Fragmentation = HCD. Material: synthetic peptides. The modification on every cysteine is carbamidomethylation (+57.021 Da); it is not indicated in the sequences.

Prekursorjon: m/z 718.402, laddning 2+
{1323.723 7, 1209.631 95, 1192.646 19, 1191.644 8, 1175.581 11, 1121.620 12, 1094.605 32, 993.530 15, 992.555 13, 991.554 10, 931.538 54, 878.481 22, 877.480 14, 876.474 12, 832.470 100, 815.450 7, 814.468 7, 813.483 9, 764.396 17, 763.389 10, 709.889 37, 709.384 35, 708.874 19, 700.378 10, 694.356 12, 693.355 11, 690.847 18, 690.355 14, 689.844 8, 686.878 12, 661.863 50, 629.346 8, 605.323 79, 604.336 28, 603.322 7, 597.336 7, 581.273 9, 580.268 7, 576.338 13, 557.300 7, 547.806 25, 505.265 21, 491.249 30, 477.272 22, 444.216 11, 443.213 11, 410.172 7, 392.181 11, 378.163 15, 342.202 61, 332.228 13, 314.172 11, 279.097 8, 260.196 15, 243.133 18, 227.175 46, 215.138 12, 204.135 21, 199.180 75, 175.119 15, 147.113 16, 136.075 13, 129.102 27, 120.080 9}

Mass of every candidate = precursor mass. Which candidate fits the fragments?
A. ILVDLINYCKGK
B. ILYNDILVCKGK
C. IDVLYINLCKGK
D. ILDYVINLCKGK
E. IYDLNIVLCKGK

The answer is D.

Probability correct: 99%
Fragment annotation: 129.102 y1-H2O; 136.075 immonium Y; 147.113 y1; 199.180 a2; 204.135 y2; 227.175 b2; 279.097 int. DY; 332.228 y3; 342.202 b3; 392.181 int. LDY; 477.272 a4; 491.249 int. LDYV; 505.265 b4; 547.806 y9(2+); 576.338 a5; 604.336 b5; 605.323 y10(2+); 661.863 y11(2+); 709.889 prec-NH3(2+); 815.450 y7-NH3; 832.470 y7; 931.538 y8; 1094.605 y9; 1209.631 y10